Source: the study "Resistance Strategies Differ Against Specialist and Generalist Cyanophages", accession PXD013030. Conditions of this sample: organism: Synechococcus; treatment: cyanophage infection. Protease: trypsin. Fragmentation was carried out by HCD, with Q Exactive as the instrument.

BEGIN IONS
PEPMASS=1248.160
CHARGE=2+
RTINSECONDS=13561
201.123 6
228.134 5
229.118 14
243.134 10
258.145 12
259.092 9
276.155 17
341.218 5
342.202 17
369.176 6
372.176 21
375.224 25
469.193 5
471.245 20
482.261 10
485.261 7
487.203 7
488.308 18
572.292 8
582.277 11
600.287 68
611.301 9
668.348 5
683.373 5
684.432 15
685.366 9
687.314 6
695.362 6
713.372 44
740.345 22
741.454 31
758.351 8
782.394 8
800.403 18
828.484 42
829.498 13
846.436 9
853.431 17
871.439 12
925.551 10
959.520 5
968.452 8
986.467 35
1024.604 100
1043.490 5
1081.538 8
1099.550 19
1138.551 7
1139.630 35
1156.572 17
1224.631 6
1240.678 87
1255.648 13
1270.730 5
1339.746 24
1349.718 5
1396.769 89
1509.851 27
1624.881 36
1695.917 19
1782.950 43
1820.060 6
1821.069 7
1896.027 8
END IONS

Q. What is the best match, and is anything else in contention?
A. DLLEEISADLGVTDPVSGPVLVEK (confidence 99%)

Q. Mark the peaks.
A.
201.123 → a2
229.118 → b2
243.134 → LE internal
258.145 → y2-H2O
259.092 → EE internal
276.155 → y2
342.202 → b3
372.176 → LEE internal
375.224 → y3
471.245 → b4
485.261 → LLEE internal
488.308 → y4
572.292 → a5
582.277 → b5-H2O
600.287 → b5
684.432 → y6
695.362 → b6-H2O
713.372 → b6
741.454 → y7
782.394 → b7-H2O
800.403 → b7
828.484 → y8
853.431 → b8-H2O
871.439 → b8
968.452 → b9-H2O
986.467 → b9
1024.604 → y10
1081.538 → b10-H2O
1099.550 → b10
1139.630 → y11
1156.572 → b11
1240.678 → y12
1255.648 → b12
1339.746 → y13
1396.769 → y14
1509.851 → y15
1624.881 → y16
1695.917 → y17
1782.950 → y18
1896.027 → y19

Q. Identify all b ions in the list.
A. b2, b3, b4, b5, b6, b7, b8, b9, b10, b11 and b12.

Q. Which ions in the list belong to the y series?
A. y2, y3, y4, y6, y7, y8, y10, y11, y12, y13, y14, y15, y16, y17, y18 and y19.

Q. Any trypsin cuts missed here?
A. No missed sites.